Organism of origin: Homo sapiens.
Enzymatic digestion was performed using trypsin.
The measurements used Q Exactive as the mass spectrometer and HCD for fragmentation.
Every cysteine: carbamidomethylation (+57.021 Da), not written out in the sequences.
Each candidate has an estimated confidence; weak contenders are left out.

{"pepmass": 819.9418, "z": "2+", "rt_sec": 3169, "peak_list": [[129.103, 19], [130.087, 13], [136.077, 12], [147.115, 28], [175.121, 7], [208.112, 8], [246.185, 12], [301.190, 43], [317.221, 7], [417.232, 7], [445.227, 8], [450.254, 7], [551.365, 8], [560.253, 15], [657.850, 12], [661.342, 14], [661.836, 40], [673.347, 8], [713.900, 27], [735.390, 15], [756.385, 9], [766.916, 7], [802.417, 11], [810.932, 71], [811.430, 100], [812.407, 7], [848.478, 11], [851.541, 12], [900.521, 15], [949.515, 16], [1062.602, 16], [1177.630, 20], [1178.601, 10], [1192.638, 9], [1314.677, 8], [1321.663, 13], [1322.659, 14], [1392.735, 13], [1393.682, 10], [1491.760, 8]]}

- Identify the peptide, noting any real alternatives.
    QPVHDLTIGVEFGAR (confidence 99%)

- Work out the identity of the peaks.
  175.121  y1
208.112  b2-H2O
445.227  b4-NH3
450.254  y4
560.253  b5-NH3
657.850  y12++
661.342  y6-NH3
673.347  b6-NH3
735.390  y7
810.932  precursor-H2O++
811.430  precursor-NH3++
848.478  y8
949.515  y9
1062.602  y10
1177.630  y11
1314.677  y12